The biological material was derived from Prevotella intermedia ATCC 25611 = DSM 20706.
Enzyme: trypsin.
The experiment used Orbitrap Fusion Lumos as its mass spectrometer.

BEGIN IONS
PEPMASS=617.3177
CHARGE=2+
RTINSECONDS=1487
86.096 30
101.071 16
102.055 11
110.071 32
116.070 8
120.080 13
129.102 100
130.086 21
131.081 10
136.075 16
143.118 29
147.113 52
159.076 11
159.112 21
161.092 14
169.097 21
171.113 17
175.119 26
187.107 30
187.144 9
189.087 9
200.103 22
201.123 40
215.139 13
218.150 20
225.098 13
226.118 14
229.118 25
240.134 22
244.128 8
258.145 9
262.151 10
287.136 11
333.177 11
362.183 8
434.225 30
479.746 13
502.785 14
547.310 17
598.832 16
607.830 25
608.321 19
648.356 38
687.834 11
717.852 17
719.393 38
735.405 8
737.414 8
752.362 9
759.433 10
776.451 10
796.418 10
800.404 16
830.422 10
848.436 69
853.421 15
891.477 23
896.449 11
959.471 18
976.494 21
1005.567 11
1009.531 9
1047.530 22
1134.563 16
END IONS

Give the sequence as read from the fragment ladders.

Precursor m/z 617.3177 at 2+ works out to 1232.621 Da neutral mass.

Reading the y ions from the C-terminus, with water plus a proton (19.018) as the start:
y1 147.113: +128.095 = K
y2 218.150: +71.037 = A
y3 333.177: +115.027 = D
y4 434.225: +101.048 = T
y5 547.310: +113.085 = L/I
y6 648.356: +101.046 = T
y7 719.393: +71.037 = A
y8 848.436: +129.043 = E
y9 976.494: +128.058 = Q
y10 1047.530: +71.036 = A
y11 1134.563: +87.033 = S
What is left from the last y ion to MH+: 99.07 = V

The b series is read from the N-terminus and starts from a proton (1.007):
b2 187.107: +186.100 = a mass that would fit S + V
b3 258.145: +71.038 = A

The peptide matched here is VSAQEATITDAK; its mass is calculated as 1232.625 Da. Note that the steps do not separate L from I.

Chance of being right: 0.99
Assignments:
m/z 129.102: y1-H2O
m/z 848.436: y8
m/z 147.113: y1
m/z 201.123: y2-NH3
m/z 719.393: y7
m/z 648.356: y6
m/z 187.107: b2
m/z 434.225: y4
m/z 86.096: immonium L/I
m/z 1047.530: y10
m/z 240.134: b3-H2O
m/z 200.103: internal AQ
m/z 976.494: y9
m/z 169.097: b2-H2O
m/z 159.112: a2
m/z 130.086: y1-NH3
m/z 218.150: y2
m/z 959.471: y9-NH3
m/z 547.310: y5
m/z 1134.563: y11
m/z 101.071: immonium Q
m/z 215.139: internal TI
m/z 479.746: y9-H2O²⁺
m/z 159.076: internal SA
m/z 287.136: internal SAQ
m/z 102.055: immonium E
m/z 333.177: y3
m/z 131.081: internal SA-CO
m/z 830.422: y8-H2O
m/z 258.145: b3
m/z 187.144: internal TI-CO